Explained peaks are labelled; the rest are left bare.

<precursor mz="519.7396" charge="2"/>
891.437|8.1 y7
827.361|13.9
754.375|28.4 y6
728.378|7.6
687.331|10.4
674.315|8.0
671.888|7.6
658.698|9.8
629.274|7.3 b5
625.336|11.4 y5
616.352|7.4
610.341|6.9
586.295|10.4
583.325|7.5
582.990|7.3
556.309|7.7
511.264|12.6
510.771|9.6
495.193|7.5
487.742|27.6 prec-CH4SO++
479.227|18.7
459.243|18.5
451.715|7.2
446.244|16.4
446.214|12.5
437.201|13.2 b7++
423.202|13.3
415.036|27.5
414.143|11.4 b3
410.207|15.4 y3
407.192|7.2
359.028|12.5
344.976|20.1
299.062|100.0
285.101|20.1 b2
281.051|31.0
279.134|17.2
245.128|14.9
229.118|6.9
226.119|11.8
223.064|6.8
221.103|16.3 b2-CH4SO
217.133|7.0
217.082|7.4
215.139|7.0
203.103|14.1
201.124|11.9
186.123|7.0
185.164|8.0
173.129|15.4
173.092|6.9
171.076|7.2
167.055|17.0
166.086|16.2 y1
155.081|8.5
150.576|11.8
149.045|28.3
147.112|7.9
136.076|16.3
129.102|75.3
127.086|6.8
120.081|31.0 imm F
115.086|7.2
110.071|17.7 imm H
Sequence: M[Oxidation]HESKPFF 99%
Monoisotopic mass: 1037.4641 Da; Error: +0.6 ppm; Matched intensity: 23%; Backbone bonds with an ion: 5 of 7; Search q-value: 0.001; Measured neutral mass: 1037.465 Da; Residues whose order the peaks leave open: S4-K5, P6-F7

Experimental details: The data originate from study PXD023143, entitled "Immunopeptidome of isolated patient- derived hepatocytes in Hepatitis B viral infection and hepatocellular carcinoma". organism=Homo sapiens. Conditions of this sample: extract: HLA-I bound peptides (immunoprecipitation). A protease was not used on the sample before the peptides were measured. Acquired on Orbitrap Fusion Lumos with HCD.